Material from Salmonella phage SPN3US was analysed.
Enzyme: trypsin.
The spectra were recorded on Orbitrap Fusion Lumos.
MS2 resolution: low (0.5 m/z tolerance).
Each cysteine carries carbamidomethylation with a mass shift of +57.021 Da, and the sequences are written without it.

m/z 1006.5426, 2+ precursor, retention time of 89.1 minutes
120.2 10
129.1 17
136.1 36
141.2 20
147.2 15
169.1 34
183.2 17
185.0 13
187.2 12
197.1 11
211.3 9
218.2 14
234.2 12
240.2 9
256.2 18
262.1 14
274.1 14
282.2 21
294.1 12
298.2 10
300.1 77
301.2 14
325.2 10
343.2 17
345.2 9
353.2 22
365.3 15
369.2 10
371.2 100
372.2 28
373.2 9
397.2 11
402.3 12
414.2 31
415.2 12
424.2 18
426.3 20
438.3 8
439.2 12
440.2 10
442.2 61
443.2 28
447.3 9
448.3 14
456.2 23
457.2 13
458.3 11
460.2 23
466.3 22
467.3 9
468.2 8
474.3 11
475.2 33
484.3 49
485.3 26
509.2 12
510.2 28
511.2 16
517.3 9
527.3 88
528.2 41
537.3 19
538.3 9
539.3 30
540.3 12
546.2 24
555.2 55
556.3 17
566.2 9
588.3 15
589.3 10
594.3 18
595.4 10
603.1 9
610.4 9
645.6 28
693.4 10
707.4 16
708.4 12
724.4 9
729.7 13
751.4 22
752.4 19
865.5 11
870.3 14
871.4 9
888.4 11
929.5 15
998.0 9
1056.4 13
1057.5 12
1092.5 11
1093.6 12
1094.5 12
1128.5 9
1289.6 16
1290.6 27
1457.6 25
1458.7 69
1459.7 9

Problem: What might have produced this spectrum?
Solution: APSDALPAPVTQIYADALAK
Probability: 0.99
Could also be: n/a

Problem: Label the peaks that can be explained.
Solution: 147.2 (y1) | 218.2 (y2) | 402.3 (y4) | 517.3 (y5) | 588.3 (y6) | 751.4 (y7) | 1093.6 (y10) | 1289.6 (y12) | 169.1 (b2) | 256.2 (b3) | 371.2 (b4) | 442.2 (b5) | 555.2 (b6) | 353.2 (b4-H2O) | 424.2 (b5-H2O) | 537.3 (b6-H2O) | 141.2 (a2) | 343.2 (a4) | 414.2 (a5) | 527.3 (a6) | 136.1 (immonium Y) | 372.2 (b4 M+1) | 538.3 (b6-H2O M+1) | 556.3 (b6 M+1)

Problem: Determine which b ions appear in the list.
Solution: b2, b3, b4, b5 and b6.

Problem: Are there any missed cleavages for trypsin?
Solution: No missed sites.

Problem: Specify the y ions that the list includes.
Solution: y1, y2, y4, y5, y6, y7, y10 and y12.